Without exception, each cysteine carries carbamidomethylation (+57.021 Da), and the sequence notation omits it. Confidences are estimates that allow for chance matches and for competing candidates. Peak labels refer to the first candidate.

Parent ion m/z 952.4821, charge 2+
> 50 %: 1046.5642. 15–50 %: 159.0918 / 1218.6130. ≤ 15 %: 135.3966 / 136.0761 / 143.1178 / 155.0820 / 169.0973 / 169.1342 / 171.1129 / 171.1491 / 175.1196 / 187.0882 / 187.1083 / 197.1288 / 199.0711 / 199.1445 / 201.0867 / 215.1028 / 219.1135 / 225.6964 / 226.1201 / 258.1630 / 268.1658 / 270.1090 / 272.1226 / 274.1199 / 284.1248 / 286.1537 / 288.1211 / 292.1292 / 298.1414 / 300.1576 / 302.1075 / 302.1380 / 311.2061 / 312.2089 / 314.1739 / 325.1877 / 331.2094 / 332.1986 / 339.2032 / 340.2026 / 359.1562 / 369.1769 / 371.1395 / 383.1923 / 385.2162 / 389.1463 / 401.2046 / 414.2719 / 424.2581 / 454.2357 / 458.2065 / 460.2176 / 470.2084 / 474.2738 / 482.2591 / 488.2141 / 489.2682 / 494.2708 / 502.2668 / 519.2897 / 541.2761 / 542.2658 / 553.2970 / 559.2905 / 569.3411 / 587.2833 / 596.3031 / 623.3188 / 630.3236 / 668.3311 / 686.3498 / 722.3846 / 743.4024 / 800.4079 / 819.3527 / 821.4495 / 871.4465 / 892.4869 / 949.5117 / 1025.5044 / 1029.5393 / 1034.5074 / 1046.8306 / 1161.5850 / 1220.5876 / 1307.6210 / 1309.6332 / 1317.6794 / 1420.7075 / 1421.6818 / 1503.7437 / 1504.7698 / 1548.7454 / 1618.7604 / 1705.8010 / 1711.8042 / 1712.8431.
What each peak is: no assignments
Candidate sequences: unassigned
Neutral mass: 1902.950 Da

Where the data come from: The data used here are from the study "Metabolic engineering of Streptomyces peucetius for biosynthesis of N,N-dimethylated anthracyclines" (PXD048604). Sample: Streptomyces peucetius subsp. caesius. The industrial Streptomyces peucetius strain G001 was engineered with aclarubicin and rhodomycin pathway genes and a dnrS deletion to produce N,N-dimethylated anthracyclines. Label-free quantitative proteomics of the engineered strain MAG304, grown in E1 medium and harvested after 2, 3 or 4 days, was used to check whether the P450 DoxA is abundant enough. Peptides were produced with trypsin as the protease. MS2 spectra: HCD, acquired on Q Exactive HF.